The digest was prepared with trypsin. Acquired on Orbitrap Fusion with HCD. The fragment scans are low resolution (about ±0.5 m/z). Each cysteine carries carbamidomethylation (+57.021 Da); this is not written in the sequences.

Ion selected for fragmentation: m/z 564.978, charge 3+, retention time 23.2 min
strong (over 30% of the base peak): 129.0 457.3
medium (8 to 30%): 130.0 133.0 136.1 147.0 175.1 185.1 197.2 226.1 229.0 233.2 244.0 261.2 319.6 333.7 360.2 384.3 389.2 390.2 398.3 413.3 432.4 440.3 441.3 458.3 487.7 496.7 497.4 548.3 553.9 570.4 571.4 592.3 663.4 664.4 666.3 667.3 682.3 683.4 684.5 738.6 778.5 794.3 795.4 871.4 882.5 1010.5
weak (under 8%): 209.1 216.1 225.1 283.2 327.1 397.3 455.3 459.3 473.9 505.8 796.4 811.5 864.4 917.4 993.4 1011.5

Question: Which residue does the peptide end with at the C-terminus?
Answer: The residue is arginine (R).

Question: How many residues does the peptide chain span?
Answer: Peptide length = 15 residues.

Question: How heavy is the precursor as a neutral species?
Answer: With 1.00728 as the proton mass, (m/z − 1.00728) × 3 = 1691.912 Da.

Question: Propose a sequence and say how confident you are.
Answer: QQRPVADSQLLPGQR
Posterior probability: 0.99

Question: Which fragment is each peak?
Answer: 457.3 is y4; 129.0 is b2^2+; 570.4 is y5; 683.4 is y6; 1010.5 is b9; 458.3 is y4 isotope; 175.1 is y1; 795.4 is b7; 389.2 is b7-H2O^2+; 440.3 is y4-NH3; 663.4 is b6-NH3; 360.2 is y3; 398.3 is b7^2+; 592.3 is y11^2+ or b5-NH3; 571.4 is y5 isotope; 413.3 is b3; 684.5 is y6 isotope; 882.5 is b8; 505.8 is b9^2+; 796.4 is b7 isotope; 397.3 is y7-H2O^2+; 864.4 is b8-H2O; 811.5 is y7; 993.4 is b9-NH3; 1011.5 is b9 isotope

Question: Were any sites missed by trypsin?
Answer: No site was missed.

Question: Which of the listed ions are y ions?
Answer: y1, y3, y4, y5, y6 and y7.

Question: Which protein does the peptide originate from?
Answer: Tyrosine-protein kinase (LYN, A0A0B8RVQ8), residues 41 to 55.

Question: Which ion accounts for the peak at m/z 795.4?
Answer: m/z 795.4 represents b7, namely the first 7 residues (QQRPVAD), charge 1+.